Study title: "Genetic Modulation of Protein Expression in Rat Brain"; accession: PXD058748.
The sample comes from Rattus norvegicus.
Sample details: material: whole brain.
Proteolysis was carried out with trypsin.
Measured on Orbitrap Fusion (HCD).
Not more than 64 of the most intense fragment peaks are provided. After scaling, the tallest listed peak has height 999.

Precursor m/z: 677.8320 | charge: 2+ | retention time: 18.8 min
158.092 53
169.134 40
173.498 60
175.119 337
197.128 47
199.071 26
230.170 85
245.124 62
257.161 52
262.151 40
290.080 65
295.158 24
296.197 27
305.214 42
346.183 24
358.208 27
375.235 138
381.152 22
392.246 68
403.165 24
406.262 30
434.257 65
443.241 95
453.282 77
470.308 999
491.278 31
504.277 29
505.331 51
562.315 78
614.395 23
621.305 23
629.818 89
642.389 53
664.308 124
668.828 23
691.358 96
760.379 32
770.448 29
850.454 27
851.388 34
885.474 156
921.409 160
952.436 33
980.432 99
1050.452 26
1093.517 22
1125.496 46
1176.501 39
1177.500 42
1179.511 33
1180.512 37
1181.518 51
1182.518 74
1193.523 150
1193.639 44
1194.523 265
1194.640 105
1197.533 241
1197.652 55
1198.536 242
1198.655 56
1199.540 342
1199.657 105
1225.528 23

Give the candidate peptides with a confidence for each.
- (+304.21)-EGAEC(+57.02)ELSR 0.99

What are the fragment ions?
{"175.12": "y1", "921.41": "y8", "375.24": "y3", "664.31": "y5", "980.43": "b6", "691.36": "b4", "562.32": "b3", "434.26": "b1", "245.12": "y2-17", "158.09": "y1-17", "305.21": "cleaved tag", "262.15": "y2", "851.39": "b5", "952.44": "a6", "491.28": "b2", "406.26": "a1", "504.28": "y4", "358.21": "y3-17", "403.17": "int C(+57.02)EL", "668.83": "prec-18^2", "1093.52": "b7"}
Probably mixed in: (+304.21)-SLHQDPVVR (2+), giving y4 470.31, b2 505.33, b3 642.39, b4 770.45, y7 850.45, b5 885.47